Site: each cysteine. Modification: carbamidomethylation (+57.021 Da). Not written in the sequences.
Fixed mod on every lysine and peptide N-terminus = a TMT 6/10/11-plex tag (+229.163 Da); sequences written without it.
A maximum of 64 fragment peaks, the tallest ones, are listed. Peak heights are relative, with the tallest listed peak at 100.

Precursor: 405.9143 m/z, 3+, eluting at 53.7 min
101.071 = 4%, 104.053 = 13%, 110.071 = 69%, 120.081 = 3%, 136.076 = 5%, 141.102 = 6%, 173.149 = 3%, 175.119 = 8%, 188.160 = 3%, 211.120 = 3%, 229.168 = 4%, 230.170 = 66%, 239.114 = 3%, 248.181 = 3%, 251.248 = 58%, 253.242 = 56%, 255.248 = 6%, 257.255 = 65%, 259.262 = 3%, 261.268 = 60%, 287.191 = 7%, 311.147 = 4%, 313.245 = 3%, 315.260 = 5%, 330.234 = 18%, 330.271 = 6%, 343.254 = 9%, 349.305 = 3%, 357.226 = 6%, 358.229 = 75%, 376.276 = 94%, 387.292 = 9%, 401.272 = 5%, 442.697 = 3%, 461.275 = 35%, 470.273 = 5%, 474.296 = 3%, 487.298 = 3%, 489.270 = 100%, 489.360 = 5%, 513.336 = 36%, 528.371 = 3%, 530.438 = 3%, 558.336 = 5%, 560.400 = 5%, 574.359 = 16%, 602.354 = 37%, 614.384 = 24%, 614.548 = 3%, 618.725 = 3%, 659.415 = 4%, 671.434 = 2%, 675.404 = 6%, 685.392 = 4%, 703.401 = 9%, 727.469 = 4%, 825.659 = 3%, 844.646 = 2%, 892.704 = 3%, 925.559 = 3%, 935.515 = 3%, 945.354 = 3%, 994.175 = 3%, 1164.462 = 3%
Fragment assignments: 376.276 [y1], 513.336 [y2], 614.384 [y3], 727.469 [y4], 287.191 [b1], 358.229 [b2], 489.270 [b3], 602.354 [b4], 703.401 [b5], 685.392 [b5-H2O], 330.234 [a2], 461.275 [a3], 574.359 [a4], 675.404 [a5], 211.120 [int TH-CO], 239.114 [int TH], 104.053 [immonium M], 110.071 [immonium H], 230.170 [cleaved tag]
Interpretation: GAMLTHK - very high, 99%
Molecular formula: C48[13C]8H96N12[15N]2O13S
Calculated monoisotopic mass: 1214.7211 Da
Precursor error: -0.0 ppm
Intensity explained: 60%
Bond coverage: 6 of 6
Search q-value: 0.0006
Source protein: Long-chain-fatty-acid--CoA ligase (MGAL_10B018154, A0A8B6BMF4)

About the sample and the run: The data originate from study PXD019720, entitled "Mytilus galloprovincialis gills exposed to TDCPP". Species sampled: Mytilus galloprovincialis. Sample details: run type: fraction series; material: gills; mixed conditions: control, solvent control (acetone) and TDCPP 10 µg/L at 7 and 28 days; extract: high pH reversed-phase peptide fraction; fraction: fraction 7. Digested with trypsin. Spectrometer: LTQ Orbitrap Elite.